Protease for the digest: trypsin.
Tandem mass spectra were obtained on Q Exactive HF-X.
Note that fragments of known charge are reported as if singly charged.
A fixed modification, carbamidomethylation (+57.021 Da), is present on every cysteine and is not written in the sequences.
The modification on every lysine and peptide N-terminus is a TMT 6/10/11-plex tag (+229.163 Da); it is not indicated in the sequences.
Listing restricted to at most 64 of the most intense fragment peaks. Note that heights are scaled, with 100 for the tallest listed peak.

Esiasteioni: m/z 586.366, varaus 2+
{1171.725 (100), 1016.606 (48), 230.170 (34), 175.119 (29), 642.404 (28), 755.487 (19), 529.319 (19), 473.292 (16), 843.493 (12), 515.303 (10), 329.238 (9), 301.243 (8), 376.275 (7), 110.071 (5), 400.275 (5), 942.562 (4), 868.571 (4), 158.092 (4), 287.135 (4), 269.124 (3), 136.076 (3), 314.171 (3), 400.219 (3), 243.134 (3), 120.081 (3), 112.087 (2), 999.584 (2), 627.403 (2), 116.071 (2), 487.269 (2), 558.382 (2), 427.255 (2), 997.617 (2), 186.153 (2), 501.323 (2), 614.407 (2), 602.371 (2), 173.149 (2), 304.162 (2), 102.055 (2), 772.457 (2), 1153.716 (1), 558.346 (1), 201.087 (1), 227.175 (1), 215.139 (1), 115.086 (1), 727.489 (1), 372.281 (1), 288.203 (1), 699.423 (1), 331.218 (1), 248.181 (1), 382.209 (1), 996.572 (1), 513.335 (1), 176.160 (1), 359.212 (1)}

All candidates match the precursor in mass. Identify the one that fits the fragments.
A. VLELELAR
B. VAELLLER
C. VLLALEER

Best fit: B

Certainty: 99%
Fragment matches:
175.119 y1
304.162 y2
772.457 y6
843.493 y7
329.238 b1
400.275 b2
529.319 b3
642.404 b4
755.487 b5
868.571 b6
997.617 b7
158.092 y1-17
287.135 y2-17
400.219 y3-17
301.243 a1
372.281 a2
501.323 a3
614.407 a4
727.489 a5
1171.725 parent
314.171 int AEL
427.255 int AELL
102.055 imm. E
112.087 imm. R-17
230.170 cleaved tag